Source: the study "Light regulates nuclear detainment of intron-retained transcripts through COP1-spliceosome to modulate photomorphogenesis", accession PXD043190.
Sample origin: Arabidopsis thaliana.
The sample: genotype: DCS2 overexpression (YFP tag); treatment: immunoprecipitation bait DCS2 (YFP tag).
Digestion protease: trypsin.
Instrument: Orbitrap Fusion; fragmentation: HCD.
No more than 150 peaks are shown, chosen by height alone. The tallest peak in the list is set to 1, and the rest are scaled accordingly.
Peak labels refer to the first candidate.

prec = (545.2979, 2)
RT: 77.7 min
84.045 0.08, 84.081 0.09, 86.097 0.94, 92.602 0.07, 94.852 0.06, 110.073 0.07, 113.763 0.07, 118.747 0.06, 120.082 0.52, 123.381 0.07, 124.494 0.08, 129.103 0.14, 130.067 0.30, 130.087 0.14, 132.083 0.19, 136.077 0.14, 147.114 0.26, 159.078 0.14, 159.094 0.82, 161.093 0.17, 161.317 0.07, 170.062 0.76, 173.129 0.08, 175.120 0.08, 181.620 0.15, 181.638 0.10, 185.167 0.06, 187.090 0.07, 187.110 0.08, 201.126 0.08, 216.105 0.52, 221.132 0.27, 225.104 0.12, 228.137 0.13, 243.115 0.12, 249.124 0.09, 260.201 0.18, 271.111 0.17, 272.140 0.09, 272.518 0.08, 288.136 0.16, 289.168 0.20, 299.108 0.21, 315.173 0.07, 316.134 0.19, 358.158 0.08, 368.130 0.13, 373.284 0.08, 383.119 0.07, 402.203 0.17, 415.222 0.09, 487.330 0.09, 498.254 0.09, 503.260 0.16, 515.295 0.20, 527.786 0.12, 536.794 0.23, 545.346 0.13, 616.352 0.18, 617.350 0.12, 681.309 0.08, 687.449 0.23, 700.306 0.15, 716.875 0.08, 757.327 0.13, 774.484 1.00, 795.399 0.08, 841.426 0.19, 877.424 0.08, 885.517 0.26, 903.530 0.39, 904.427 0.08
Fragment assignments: 84.045 E-H2O immonium, 84.081 K-NH3 immonium, 86.097 L/I immonium, 129.103 y1-H2O, 130.087 y1-NH3, 147.114 y1, 159.094 W immonium, 260.201 y2, 288.136 a2, 315.173 int(SLN), 316.134 b2, 373.284 y3, 402.203 int(SSLN), 487.330 y4, 536.794 p-NH3^2, 687.449 y6, 700.306 b6-NH3, 774.484 y7, 885.517 y8-H2O, 903.530 y8
Rank 1: WESSLNILK
Match confidence: 0.99
Modifications: none | Bond coverage: 7 of 8 | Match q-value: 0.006